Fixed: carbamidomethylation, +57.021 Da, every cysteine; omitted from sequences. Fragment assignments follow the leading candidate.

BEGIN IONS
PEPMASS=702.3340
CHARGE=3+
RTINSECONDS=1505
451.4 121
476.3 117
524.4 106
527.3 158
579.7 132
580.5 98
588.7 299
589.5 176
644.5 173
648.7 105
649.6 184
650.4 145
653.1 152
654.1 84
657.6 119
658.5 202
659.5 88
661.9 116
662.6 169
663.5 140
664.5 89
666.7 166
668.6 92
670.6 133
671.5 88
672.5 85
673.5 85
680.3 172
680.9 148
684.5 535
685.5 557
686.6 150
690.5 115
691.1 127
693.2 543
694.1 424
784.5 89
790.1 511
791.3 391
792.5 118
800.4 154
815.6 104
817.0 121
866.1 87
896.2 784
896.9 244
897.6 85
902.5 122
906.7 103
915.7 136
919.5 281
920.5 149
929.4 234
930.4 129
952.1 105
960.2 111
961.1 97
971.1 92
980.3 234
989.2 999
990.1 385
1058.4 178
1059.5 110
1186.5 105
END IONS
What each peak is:
- y4, 476.3
- y9++, 524.4
- b5, 527.3
- y14++, 790.1
- b8, 800.4
- b15++, 815.6
- b16++, 866.1
- y16++, 896.2
- y8-NH3, 902.5
- b17++, 915.7
- y8, 919.5
- y8 isotope, 920.5
- b9, 929.4
- b9 isotope, 930.4
- y18++, 989.2
- b10, 1058.4
- b10 isotope, 1059.5
- b11, 1186.5
Proposed peptides:
- KGEPDSGEEEKQESVTVEK - 0.99
Monoisotopic mass: 2103.9808 Da
Precursor mass error: -0.3 ppm
Intensity explained: 35%
Bond coverage: 10 of 18
Neutral mass: 2103.980 Da
Residues the ladder does not order: G2-E3, P4-D5, S6-E8, Q12-V15, E18-K19

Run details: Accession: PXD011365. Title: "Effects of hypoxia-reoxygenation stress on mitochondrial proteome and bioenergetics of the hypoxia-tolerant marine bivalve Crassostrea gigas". The sample is from Magallana gigas. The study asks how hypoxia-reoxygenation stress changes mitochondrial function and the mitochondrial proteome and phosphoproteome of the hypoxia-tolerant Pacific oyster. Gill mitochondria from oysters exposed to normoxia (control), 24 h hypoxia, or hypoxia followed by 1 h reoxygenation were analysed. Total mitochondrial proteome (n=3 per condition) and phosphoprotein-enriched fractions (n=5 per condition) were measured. Sample details: material: gill mitochondria; extract: phosphoprotein-enriched mitochondrial proteins. The sample was digested using trypsin. The data were collected using CID fragmentation. Low-resolution MS/MS; allow 0.5 m/z on fragment masses.